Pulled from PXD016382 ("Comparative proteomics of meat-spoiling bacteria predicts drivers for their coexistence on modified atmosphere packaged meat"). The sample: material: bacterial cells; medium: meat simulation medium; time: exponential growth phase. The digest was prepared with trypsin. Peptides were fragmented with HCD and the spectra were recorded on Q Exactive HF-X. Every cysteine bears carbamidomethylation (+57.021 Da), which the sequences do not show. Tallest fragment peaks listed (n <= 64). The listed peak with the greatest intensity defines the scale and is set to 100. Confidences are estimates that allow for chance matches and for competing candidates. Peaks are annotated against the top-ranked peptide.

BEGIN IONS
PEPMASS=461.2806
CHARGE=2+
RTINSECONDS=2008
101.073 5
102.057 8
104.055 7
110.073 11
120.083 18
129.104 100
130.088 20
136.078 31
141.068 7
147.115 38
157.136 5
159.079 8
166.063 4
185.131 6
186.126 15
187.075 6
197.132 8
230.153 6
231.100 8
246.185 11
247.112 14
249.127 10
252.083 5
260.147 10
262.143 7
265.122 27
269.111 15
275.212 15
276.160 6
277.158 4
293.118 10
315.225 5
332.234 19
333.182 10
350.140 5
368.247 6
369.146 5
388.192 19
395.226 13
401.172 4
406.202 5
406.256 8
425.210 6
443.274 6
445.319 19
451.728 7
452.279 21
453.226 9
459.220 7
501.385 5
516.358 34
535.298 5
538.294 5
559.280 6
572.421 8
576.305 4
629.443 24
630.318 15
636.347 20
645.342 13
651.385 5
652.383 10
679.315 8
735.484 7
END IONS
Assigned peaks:
y1 +K 147.115
y2 +K 275.212
y3 +G 332.234
y4 +L 445.319
y5 +A 516.358
y6 +L 629.443
y6++ 315.225
b2 +EY 293.118
b3 +L 406.202
y1-H2O 129.104
y1-NH3 130.088
b3-H2O 388.192
a1 102.057
a2 265.122
parent-H2O++ 452.279
immonium Y 136.078
Suggested sequence: EYLALGKK
Probability: 90%
Also possible: ADYAILKK (confidence 5%)
Modified residues: none; Calculated mass: 920.5331 Da; Bonds covered: 6 of 7
Looks chimeric with: TKVDDAITEMKK (3+), giving b2 230.153, y3 406.256, y4 535.298, b5 559.280, b6 630.318, y5 636.347